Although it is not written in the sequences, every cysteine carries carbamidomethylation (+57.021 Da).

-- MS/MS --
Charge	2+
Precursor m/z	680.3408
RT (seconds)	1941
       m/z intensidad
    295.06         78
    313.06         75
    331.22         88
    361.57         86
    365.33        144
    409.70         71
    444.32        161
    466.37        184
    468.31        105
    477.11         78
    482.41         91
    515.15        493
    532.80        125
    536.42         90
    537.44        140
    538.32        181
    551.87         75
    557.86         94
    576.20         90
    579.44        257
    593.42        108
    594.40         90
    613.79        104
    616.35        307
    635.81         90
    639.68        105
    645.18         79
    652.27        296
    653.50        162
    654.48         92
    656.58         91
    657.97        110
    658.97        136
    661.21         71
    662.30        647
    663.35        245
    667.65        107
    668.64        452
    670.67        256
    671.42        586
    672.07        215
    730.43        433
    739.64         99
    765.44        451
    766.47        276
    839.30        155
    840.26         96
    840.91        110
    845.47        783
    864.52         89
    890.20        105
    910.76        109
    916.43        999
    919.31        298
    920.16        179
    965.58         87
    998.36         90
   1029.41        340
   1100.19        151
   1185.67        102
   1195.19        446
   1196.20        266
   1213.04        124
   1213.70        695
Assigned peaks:
y5 616.35
y6 +N 730.43
y7 +D 845.47
y8 +A 916.43
y9 +L 1029.41
y10^2 +Q 579.44
b3 +DSQ 331.22
b4 +L 444.32
b5 +A 515.15
b11 1213.70
b3-18 313.06
prec-18^2 671.42
Leading candidate: DSQLADNDQLIK (high, 99%)
PTMs: none
Precursor mass error: -0.5 ppm
Intensity explained: 39%
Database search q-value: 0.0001
Precursor neutral mass: 1358.667 Da

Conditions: Organism: Verticillium longisporum. Supernatant proteins precipitated with TCA/acetone, separated by 12% SDS-PAGE, lanes cut into ten slices, in-gel trypsin digestion; C18 PepMap nano-LC with LTQ Velos Pro MS/MS; Proteome Discoverer Sequest/Mascot search, spectral counting. Experimental condition: strain: Vl43; material: culture supernatant (exoproteome); medium: simulated xylem medium; time: 4 days in test medium after 4 days pre-culture. Proteolysis was carried out with trypsin. Recorded with CID fragmentation (instrument: LTQ Orbitrap Velos). Fragment m/z values are accurate only to about 0.5.